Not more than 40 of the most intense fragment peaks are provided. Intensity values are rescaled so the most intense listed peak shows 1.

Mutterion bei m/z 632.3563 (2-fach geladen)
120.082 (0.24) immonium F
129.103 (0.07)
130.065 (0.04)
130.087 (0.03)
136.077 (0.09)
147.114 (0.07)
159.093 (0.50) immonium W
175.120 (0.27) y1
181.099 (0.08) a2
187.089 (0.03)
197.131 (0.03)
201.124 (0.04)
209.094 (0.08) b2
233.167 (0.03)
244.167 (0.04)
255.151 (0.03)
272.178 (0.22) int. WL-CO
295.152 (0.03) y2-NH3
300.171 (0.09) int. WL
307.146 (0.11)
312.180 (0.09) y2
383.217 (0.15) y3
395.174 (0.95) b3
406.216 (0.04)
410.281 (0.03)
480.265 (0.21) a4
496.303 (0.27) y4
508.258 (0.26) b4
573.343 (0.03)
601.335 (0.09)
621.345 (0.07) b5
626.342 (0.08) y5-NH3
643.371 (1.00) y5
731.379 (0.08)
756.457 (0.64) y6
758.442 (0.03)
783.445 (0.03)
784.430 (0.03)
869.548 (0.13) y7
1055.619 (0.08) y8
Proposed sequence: (pyro)-QPWLIFLAHR, probability 95%
Calculated mass: 1262.6924 Da
Precursor mass error: +4.5 ppm
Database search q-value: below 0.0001

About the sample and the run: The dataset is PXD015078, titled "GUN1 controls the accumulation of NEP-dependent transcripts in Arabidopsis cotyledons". Origin (species): Arabidopsis thaliana. Recorded for this sample: strain: Col-0; genotype: wild type; material: seedlings (cotyledons); treatment: lincomycin; time: 6 days after sowing; extract: soluble protein fraction. The peptides come from proteins digested with trypsin. The peptides were measured on Q Exactive.